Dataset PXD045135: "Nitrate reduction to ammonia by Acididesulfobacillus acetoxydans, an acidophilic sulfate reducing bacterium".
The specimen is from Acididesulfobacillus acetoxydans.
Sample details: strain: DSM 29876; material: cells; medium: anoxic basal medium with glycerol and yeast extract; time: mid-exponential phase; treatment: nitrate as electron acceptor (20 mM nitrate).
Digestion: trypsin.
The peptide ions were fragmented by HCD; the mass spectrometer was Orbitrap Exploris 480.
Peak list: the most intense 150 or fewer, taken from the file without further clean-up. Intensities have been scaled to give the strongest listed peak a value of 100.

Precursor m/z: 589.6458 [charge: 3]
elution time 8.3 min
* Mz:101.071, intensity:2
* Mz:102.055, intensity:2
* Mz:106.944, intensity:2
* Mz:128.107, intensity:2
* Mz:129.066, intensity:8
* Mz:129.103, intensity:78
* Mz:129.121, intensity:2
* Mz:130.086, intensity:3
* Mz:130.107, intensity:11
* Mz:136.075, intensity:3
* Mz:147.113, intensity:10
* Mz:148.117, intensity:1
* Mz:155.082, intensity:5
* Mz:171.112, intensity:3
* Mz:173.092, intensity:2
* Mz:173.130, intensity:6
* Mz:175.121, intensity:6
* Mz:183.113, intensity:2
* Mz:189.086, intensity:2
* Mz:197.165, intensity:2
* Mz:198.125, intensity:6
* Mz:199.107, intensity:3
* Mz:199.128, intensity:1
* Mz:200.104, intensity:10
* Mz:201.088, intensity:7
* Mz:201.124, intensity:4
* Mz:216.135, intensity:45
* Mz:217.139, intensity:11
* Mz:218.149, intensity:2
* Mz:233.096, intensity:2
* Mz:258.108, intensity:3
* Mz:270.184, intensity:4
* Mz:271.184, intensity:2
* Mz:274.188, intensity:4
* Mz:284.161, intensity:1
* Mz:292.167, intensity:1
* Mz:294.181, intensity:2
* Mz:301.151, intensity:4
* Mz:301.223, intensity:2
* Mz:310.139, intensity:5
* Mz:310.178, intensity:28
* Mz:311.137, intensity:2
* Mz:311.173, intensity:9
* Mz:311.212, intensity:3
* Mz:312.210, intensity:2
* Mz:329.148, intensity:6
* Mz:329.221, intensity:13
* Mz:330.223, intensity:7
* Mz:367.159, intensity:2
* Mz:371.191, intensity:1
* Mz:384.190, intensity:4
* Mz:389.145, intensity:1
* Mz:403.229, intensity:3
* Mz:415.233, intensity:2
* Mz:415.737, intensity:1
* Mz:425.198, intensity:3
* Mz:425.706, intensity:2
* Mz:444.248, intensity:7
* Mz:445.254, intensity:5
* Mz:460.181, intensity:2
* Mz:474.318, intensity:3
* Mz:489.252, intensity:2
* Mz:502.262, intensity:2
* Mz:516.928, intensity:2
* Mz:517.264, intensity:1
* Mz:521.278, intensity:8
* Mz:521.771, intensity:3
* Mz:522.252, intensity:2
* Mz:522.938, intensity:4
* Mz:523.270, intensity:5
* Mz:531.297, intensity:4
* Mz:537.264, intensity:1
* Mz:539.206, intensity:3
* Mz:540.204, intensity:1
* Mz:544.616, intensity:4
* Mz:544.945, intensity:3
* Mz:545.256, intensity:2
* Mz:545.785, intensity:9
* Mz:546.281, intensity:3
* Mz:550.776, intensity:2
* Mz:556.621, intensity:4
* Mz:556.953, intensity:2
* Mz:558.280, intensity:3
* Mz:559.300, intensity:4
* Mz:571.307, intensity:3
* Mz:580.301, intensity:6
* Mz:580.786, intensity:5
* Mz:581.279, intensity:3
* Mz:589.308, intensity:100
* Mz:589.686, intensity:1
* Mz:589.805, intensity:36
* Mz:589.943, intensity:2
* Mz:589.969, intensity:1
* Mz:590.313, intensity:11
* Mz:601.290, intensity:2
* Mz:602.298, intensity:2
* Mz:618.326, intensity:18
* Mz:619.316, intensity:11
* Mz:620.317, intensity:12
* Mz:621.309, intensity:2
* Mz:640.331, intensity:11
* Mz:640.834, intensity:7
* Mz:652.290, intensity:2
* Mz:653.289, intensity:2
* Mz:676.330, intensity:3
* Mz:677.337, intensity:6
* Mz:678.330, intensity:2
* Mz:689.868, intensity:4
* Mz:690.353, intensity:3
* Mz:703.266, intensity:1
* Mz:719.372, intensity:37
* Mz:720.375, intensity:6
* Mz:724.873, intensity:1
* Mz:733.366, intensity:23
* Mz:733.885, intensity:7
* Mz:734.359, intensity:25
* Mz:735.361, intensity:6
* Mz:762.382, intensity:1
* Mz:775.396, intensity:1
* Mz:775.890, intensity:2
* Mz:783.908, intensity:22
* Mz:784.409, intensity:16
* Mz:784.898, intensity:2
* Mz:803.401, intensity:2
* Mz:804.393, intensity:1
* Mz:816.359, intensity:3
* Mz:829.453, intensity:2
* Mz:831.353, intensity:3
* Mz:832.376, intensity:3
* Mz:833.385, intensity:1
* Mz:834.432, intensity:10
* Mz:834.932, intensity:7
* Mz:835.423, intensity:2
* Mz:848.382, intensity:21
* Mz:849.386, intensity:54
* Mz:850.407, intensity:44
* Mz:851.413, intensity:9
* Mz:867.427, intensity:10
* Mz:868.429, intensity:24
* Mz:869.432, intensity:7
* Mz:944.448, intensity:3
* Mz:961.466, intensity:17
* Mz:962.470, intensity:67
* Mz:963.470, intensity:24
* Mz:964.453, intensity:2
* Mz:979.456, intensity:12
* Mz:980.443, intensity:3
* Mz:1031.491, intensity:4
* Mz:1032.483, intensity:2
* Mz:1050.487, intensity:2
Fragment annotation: 101.071 immonium Q; 102.055 immonium E; 173.130 a_2+; 175.121 y_1+; 183.113 b_2-H2O+; 201.124 b_2+; 284.161 b_3-H2O+; 371.191 b_4-H2O+; 415.233 y_6++; 415.737 y_6++ iso1; 521.278 y_8++; 522.938 y_13+++; 523.270 y_13+++ iso1; 556.621 y_14+++; 556.953 y_14+++ iso1; 571.307 b_6-H2O+; 640.331 y_10++; 640.834 y_10++ iso1; 689.868 y_11++; 724.873 y_12-NH3++; 775.396 y_13-NH3++; 783.908 y_13++; 784.409 y_13++ iso1; 829.453 y_6+; 834.432 y_14++; 834.932 y_14++ iso1
Potential peptides:
1) VTTSVTHPDQEQLRR - 90%
PTMs: none | Chemical formula: C73H123N25O26 | Precursor mass error: +4.8 ppm | Share of listed intensity explained: 11% | Backbone bonds with an ion: 7 of 14 | From protein: PrkA serine protein kinase C-terminal domain (DEACI_1900, A0A8S0XBH5) | Position in protein: 587-601 | Taxon: Acididesulfobacillus acetoxydans | Observed mass: 1765.916 Da
Apparently also in the isolation window: SKIDGGPPDYK [z=2] - 147.113 y_1+; 216.135 b_2+; 310.178 y_2+; 329.221 b_3+; 444.248 b_4+; 619.316 y_5+; 676.330 y_6+; 848.382 y_8+; 867.427 b_9+; 961.466 y_9+